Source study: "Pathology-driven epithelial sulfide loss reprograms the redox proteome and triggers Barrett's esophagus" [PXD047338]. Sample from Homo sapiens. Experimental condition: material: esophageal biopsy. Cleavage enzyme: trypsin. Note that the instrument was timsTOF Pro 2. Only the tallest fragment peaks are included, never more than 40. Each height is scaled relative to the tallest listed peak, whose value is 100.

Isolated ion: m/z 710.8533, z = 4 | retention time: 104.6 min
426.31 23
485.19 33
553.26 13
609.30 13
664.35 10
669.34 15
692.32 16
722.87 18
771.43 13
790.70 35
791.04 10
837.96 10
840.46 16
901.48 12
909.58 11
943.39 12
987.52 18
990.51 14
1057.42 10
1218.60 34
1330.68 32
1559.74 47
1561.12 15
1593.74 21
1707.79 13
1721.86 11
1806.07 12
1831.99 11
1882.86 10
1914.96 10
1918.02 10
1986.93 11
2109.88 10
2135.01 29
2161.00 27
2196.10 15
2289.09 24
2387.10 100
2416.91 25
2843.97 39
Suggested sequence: GLLGLPEEETELDNLTEFNTAHNKR
Chance of being right: 0.90
Not ruled out: none
Modified residues: none; Mass error: -5.2 ppm; Matched intensity: 38%; Cleavages seen: 8 of 24; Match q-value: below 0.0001; From protein: Nuclear inhibitor of protein phosphatase 1 (PPP1R8, Q12972); Residues: 152-176; Organism: Homo sapiens
Fragment assignments: 840.46 is y7; 987.52 is y8; 609.30 is y10²⁺; 1330.68 is y11; 722.87 is y12²⁺; 1559.74 is y13; 2161.00 is y18; 2387.10 is y20; 485.19 is internal PEEE